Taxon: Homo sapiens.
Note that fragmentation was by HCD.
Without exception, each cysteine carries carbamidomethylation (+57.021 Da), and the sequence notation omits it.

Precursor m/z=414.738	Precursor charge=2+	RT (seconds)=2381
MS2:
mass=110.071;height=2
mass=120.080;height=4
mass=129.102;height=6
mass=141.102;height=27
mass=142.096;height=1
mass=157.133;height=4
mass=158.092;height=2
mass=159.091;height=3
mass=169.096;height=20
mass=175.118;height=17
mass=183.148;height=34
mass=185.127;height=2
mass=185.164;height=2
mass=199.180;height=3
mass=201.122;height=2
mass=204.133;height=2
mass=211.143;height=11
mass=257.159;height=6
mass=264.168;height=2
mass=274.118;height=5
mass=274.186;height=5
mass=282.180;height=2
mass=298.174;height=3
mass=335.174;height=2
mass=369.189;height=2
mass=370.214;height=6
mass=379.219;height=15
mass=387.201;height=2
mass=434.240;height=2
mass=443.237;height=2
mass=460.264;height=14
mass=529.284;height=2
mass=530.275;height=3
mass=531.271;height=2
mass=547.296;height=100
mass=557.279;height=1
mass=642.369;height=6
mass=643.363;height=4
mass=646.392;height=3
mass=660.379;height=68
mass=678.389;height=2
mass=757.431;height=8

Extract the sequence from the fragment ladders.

For the precursor at m/z 414.738 in charge state 2+, the neutral mass is 827.461 Da.

With water plus a proton (19.018) as the starting point, the y ladder from the C-terminus reads:
y1 175.118: +156.100 = R
y2 274.186: +99.068 = V
y3 460.264: +186.078 = W
y4 547.296: +87.032 = S
y5 660.379: +113.083 = L/I
y6 757.431: +97.052 = P
What is left from the last y ion to MH+: 71.04 = A

From the N-terminus, the b series, with one proton (1.007) as its origin:
b2 169.096: +168.089 = possibly A + P
b3 282.180: +113.084 = L/I

The spectrum matches APLSWVR, whose calculated mass is 827.465 Da. The ladders do not distinguish L from I.

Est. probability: 0.99
Ion assignments: 175.12 y1, 274.19 y2, 460.26 y3, 547.30 y4, 660.38 y5, 757.43 y6, 379.22 y6++, 169.10 b2, 282.18 b3, 158.09 y1-NH3, 257.16 y2-NH3, 443.24 y3-NH3, 529.28 y4-H2O, 642.37 y5-H2O, 370.21 y6-H2O++, 264.17 b3-H2O, 141.10 a2, 183.15 internal-PL-CO, 201.12 internal-LS, 211.14 internal-PL, 274.12 internal-SW, 298.17 internal-PLS, 369.19 internal-LSW-H2O, 387.20 internal-LSW, 159.09 Imm-W